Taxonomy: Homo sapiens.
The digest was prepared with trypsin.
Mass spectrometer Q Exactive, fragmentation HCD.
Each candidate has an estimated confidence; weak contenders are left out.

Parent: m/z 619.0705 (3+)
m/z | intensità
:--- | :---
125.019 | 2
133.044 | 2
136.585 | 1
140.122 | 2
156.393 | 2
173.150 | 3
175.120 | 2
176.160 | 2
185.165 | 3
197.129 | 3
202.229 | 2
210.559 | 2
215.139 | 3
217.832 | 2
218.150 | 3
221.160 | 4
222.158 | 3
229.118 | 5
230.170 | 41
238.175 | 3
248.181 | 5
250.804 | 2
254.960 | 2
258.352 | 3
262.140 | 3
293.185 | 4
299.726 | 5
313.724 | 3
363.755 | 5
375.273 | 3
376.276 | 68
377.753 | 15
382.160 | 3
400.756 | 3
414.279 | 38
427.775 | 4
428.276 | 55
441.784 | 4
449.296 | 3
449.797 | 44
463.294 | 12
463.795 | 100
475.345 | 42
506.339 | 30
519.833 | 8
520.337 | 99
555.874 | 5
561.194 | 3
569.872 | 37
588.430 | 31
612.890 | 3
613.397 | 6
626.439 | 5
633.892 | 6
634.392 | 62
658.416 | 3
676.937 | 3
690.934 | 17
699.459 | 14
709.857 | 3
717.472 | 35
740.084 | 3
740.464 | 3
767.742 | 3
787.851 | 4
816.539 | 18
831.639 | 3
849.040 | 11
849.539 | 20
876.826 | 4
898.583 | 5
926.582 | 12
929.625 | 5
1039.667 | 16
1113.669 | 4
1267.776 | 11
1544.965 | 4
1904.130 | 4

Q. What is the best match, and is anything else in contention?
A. (+229.16)-IK(+229.16)GPNAVQ(+0.98)LVK(+229.16)
P(correct): 0.99

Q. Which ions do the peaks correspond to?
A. y1 at 376.276, y2 at 475.345, y2^2+ at 238.175, y3 at 588.430, y4 at 717.472, y5 at 816.539, b6 at 1039.667, b6^2+ at 520.337, b7^2+ at 569.872, b8 at 1267.776, b8^2+ at 634.392, b9^2+ at 690.934, b10^2+ at 740.464, y4-H2O at 699.459, prec-NH3^3+ at 613.397, internal-VQ(+0.98) at 229.118, intact tag at 230.170